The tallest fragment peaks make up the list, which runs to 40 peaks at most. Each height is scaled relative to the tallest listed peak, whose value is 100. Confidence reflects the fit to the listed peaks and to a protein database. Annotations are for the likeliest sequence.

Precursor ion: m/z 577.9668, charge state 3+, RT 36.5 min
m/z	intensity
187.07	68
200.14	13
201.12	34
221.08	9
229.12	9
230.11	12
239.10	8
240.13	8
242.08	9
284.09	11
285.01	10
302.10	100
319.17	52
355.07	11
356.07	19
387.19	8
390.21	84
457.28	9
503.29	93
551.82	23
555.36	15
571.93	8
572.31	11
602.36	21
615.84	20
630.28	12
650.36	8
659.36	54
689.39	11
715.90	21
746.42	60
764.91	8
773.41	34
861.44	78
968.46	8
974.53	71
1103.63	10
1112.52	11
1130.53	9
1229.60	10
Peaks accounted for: 319.17: y3, 390.21: y4, 503.29: y5, 602.36: y6, 689.39: y7, 746.42: y8, 861.44: y9, 974.53: y10, 551.82: y11^2+, 615.84: y13^2+, 659.36: y14^2+, 715.90: y15^2+, 773.41: y16^2+, 187.07: b2, 302.10: b3, 630.28: b7, 1130.53: b12, 1229.60: b13, 650.36: y14-18^2+, 284.09: b3-18, 968.46: b10-18, 1112.52: b12-18, 200.14: AK internal, 201.12: LS internal, 229.12: DL internal, 387.19: ADLS internal
Best hit: DADLSGAKLDGSVLAGSR - 99%
Mods: none
Error: -0.8 ppm
Intensity explained: 86%
Cleavages seen: 13 of 17
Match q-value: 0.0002
Species: Chlorobaculum tepidum
Order not shown by the fragments: D1-A2, G6-A7, G16-R18

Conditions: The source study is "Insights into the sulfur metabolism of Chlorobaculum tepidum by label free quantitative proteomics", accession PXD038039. Organism: Chlorobaculum tepidum TLS. Experimental condition: material: extracellular sulfur globules; time: 40 hours post incubation. The protease used was trypsin. Peptide fragmentation: HCD.